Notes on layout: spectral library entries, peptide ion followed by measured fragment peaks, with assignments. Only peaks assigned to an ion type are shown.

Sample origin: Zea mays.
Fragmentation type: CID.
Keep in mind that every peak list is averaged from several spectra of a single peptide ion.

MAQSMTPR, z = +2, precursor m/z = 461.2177
m/z = 255.139; y = 64; ion = y2-NH3
m/z = 272.164; y = 68; ion = y2
m/z = 320.121; y = 123; ion = int(SMT)
m/z = 417.174; y = 71; ion = int(SMTP)
m/z = 504.256; y = 132; ion = y4
m/z = 591.282; y = 956; ion = y5
m/z = 701.334; y = 156; ion = y6-H2O
m/z = 702.308; y = 322; ion = y6-NH3
m/z = 719.338; y = 1000; ion = y6
m/z = 772.356; y = 60; ion = y7-H2O
m/z = 773.360; y = 205; ion = y7-NH3
m/z = 790.379; y = 795; ion = y7
ID confidence: confident

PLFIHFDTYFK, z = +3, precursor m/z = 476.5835
m/z = 358.204; y = 492; ion = b3
m/z = 471.291; y = 240; ion = b4
m/z = 486.243; y = 231; ion = b8^2+
m/z = 501.202; y = 226; ion = int(HFDT)
m/z = 511.290; y = 217; ion = int(LFIH)
m/z = 513.234; y = 221; ion = int(IHFD)
m/z = 545.278; y = 193; ion = int(FIHF)
m/z = 558.285; y = 398; ion = y4
m/z = 608.347; y = 250; ion = b5
m/z = 665.835; y = 292; ion = y10^2+
m/z = 673.312; y = 612; ion = y5
m/z = 755.416; y = 113; ion = b6
m/z = 820.376; y = 1000; ion = y6
m/z = 953.473; y = 126; ion = b8-H2O
m/z = 957.439; y = 724; ion = y7
m/z = 971.482; y = 104; ion = b8
m/z = 1070.510; y = 244; ion = y8
ID confidence: confident